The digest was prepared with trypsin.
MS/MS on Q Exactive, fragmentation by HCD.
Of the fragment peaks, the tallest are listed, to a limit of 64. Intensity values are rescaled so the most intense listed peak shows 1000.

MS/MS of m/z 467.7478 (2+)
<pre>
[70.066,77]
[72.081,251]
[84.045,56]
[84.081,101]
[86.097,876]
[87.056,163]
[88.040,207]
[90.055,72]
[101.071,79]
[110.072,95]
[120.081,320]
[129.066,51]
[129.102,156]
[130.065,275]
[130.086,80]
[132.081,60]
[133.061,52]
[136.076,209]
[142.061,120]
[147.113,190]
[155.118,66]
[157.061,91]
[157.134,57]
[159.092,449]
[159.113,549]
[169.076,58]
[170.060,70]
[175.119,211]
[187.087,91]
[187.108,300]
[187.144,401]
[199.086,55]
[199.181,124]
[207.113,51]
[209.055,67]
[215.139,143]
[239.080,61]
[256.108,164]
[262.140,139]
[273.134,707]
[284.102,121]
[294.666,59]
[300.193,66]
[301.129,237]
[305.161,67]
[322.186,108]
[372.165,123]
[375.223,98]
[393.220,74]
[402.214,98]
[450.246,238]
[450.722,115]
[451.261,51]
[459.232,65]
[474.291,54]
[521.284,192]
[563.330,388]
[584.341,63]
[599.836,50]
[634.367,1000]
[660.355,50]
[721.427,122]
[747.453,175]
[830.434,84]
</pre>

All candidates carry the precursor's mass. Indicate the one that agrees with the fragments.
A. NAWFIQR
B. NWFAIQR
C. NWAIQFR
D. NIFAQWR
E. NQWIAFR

Answer: C (NWAIQFR).

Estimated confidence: fairly high, 95%
Fragment assignments:
84.05: Imm-Q-NH3
86.10: Imm-L/I
87.06: a1
101.07: Imm-Q
120.08: Imm-F
159.09: Imm-W
175.12: y1
273.13: a2
284.10: b2-NH3
301.13: b2
305.16: y2-NH3
322.19: y2
372.17: b3
402.21: y6-NH3²⁺
450.25: y3
459.23: parent-NH3²⁺
563.33: y4
634.37: y5